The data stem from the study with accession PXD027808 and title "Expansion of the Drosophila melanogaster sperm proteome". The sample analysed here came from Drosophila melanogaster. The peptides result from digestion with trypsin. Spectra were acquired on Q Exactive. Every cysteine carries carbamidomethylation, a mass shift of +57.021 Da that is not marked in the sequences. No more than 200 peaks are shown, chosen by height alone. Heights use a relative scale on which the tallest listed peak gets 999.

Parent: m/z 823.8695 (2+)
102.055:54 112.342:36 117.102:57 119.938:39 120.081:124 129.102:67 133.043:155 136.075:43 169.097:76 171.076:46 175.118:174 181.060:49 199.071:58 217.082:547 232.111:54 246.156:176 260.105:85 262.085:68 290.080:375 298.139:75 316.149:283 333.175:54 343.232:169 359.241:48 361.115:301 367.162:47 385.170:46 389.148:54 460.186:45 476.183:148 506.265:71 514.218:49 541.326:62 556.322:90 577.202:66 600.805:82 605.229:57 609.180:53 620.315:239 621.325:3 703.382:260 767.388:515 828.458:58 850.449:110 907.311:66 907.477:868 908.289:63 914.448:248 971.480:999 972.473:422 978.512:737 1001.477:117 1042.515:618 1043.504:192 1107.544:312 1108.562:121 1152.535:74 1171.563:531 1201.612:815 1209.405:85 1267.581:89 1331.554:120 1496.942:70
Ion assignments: [(175.118, "y(1) +R"), (246.156, "y(2) +A"), (359.241, "y(3) +L"), (620.315, "y(5) +NM[+15.9949]"), (767.388, "y(6) +F"), (914.448, "y(7) +F"), (971.480, "y(8) +G"), (1042.515, "y(9) +A"), (1171.563, "y(10) +E"), (217.082, "b(2) +TD"), (316.149, "b(3) +V"), (476.183, "b(4) +C"), (605.229, "b(5) +E"), (556.322, "y(5)-CH4SO"), (907.477, "y(8)-CH4SO"), (978.512, "y(9)-CH4SO"), (199.071, "b(2)-H2O"), (298.139, "b(3)-H2O"), (232.111, "internal-VC-CO"), (260.105, "internal-VC"), (262.085, "internal-NM[+15.9949]"), (290.080, "internal-CE"), (361.115, "internal-CEA"), (389.148, "internal-VCE"), (460.186, "internal-VCEA"), (102.055, "imm E"), (120.081, "imm F"), (133.043, "imm C(cam)"), (621.325, "y(5) isotope")]
Sequence: TDVCEAGFFNM[+15.9949]LAR
Confidence: confident
Other possibilities: none close
Formula: C70H107N19O23S2; Bonds covered: 11 of 13; Protein's organism: Drosophila melanogaster; Neutral mass: 1645.724 Da; Order not fixed by the main ion series: T1-D2, N10-M11